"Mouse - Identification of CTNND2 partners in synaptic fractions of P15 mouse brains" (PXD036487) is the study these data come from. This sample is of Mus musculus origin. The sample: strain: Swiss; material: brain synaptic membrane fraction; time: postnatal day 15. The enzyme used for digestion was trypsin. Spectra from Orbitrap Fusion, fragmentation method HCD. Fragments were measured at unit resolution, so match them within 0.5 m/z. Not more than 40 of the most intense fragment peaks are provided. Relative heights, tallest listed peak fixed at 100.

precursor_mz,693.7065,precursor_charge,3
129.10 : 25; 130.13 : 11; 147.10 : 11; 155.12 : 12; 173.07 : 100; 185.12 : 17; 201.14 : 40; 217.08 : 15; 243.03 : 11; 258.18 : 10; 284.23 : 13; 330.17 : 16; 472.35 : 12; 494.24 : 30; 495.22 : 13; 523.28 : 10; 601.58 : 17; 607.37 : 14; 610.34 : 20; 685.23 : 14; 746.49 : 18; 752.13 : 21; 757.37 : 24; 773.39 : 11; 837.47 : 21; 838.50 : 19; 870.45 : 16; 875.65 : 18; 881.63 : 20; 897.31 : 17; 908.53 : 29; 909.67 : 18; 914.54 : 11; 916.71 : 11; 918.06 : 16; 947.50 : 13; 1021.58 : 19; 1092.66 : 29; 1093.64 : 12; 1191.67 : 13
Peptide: SIEATGNSQVAIATELPLHK [confident]
Elemental formula: C90H151N25O31; Precursor mass error: -1.5 ppm; Cleavages seen: 10 of 19; Taxon: Mus musculus; Measured neutral mass: 2078.098 Da
What each peak is: a2 173.07, b2 201.14, y4 or b10^2 494.24, y8 908.53, y10 1092.66, y1-18 129.10, y7 837.47, y14-18^2 752.13, y9 1021.58, y17^2 875.65, y8+i 909.67, b3 330.17, b9-18 870.45, y5 607.37, y2 284.23, y11 1191.67, y10+i 1093.64, y1 147.10